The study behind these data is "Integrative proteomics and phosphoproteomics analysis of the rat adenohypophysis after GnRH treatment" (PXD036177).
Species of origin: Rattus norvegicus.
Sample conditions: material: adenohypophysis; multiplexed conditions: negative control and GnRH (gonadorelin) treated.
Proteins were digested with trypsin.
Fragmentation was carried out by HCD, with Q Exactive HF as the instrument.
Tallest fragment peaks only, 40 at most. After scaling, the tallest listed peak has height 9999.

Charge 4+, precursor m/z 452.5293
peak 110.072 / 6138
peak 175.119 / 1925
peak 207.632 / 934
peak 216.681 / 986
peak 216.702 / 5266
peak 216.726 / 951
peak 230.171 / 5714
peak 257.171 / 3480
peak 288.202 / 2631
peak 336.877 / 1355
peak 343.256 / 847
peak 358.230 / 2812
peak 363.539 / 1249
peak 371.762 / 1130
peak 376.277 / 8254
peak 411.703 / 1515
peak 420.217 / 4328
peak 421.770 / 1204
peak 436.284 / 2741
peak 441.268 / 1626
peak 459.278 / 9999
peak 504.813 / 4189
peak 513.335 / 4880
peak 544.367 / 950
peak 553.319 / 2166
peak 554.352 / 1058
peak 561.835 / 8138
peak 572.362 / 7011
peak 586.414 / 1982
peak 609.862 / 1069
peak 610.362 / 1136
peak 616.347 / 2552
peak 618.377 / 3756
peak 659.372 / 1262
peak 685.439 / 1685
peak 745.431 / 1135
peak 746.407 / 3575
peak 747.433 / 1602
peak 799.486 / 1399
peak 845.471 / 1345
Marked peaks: y1 376.28, y3 586.41, y4^2 371.76, y5^2 436.28, y6^2 504.81, y6^3 336.88, y7^2 561.84, y8^2 618.38, b1 358.23, b2 459.28, b3 572.36, b4 685.44, b5 799.49, y7-NH3^2 553.32, y8-NH3^2 609.86, b2-H2O 441.27, b3-H2O 554.35, a3 544.37, Imm-H 110.07, cleaved tag 230.17, y8-NH3^2+i 610.36
Top hit: [+229.1629]-QTLLNHERPIK[+229.1629] (near certain, 99%)
Theoretical neutral mass: 1806.0881 Da; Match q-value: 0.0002; From protein: Fibrinogen beta chain (Fgb, P14480); Position in protein: 102-112; Protein's organism: Rattus norvegicus; Observed mass: 1806.088 Da; Order not fixed by the main ion series: P9-I10